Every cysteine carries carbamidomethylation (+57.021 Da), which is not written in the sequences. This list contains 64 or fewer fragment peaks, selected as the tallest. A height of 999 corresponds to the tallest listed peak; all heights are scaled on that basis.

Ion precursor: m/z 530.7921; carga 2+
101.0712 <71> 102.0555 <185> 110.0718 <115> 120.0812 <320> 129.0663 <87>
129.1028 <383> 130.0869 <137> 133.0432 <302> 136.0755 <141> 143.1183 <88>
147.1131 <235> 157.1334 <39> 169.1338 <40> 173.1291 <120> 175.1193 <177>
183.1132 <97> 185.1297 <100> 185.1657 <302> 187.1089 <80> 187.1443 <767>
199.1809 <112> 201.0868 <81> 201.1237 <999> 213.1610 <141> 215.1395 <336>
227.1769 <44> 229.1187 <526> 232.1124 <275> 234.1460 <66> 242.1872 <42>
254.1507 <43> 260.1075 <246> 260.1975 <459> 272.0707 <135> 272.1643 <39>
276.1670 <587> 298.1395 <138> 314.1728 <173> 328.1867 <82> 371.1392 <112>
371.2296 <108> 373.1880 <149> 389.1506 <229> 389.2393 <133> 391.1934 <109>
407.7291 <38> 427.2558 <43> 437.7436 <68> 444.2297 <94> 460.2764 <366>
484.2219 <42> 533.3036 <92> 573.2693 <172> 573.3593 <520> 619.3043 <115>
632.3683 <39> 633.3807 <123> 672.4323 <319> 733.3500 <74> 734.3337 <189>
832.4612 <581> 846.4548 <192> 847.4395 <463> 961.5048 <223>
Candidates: {"VECVLAELK": "99%"}
Mods: only the fixed ones; Monoisotopic mass: 1059.5634 Da; Precursor mass error: +5.9 ppm; Explained intensity: 49%; Cleavages seen: 8 of 8; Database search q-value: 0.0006; Neutral mass: 1059.570 Da
Peak identities: 102.0555 [imm. E] | 129.1028 [y1-H2O] | 130.0869 [y1-NH3] | 133.0432 [imm. C(cam)] | 147.1131 [y1] | 201.1237 [a2] | 229.1187 [b2] | 242.1872 [y2-H2O] | 260.1975 [y2] | 314.1728 [int. LAE] | 371.1392 [b3-H2O] | 371.2296 [y3-H2O] | 373.1880 [int. CVL] | 389.1506 [b3] | 389.2393 [y3] | 407.7291 [y7-H2O++] | 427.2558 [int. LAEL] | 444.2297 [int. CVLA] | 460.2764 [y4] | 573.3593 [y5] | 672.4323 [y6] | 832.4612 [y7] | 961.5048 [y8]

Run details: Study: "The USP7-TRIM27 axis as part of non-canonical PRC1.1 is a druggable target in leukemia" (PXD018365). Organism(s): Homo sapiens. Conditions of this sample: strain: K562; genotype: expressing GFP-RING1B; treatment: vehicle (DMSO); extract: GFP-Trap pull-down. The peptides come from proteins digested with trypsin. The measurements used Q Exactive as the mass spectrometer and HCD for fragmentation.